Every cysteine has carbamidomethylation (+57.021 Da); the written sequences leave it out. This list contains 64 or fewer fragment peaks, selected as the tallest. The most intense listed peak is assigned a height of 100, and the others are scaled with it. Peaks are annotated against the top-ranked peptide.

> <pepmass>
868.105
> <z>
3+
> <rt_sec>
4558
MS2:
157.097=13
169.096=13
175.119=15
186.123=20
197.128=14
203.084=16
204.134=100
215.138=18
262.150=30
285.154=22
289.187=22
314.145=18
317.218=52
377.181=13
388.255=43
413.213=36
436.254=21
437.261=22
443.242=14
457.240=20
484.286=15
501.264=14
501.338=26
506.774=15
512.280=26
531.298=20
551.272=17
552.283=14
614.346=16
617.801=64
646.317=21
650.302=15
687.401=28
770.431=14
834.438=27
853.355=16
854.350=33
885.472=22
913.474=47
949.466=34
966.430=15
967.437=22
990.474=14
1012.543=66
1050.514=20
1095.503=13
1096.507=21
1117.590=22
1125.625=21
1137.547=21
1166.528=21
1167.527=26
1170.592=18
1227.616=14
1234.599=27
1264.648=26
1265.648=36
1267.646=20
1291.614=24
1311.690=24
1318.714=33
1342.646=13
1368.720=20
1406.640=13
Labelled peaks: y2 +GK (204.134); y3 +L (317.218); y4 +A (388.255); y5 +L (501.338); y7 +GE (687.401); y8 +M(+15.99) (834.438); y9 +D (949.466); y10 +T (1050.514); y11 +S (1137.547); y12 +P (1234.599); y12^2 (617.801); y13 +G (1291.614); y13^2 (646.317); y14 +D (1406.640); b2 +VG (157.097); b3 +Q (285.154); b4 +Q (413.213); b5 +V (512.280); b9 (913.474); b9^2 (457.240); b10 +V (1012.543); b10^2 (506.774); b11 +I (1125.625); b13 +AD (1311.690); b14 +G (1368.720); y2-H2O (186.123); y12-CH4SO (1170.592); y13-CH4SO (1227.616); y14-CH4SO (1342.646); a5 (484.286); a9 (885.472); internal-GQQ (314.145)
Match: VGQQVSKGEVIADGPSTDM(+15.99)GELALGK, 0.99
PTMs: oxidation on M19
Monoisotopic mass: 2601.2956 Da
Bonds covered: 19 of 25
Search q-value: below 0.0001
Species: Ruegeria pomeroyi
Neutral mass: 2601.293 Da
Order taken from the database: V1-G2, S6-E9, G20-E21, G25-K26

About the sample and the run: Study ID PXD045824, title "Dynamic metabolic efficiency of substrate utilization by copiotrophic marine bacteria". The study covers Alteromonas macleodii and Ruegeria pomeroyi DSS-3. Experimental condition: strain: DSS-3; material: cells; medium: acetate. The protease used was trypsin. Recorded on Orbitrap Fusion.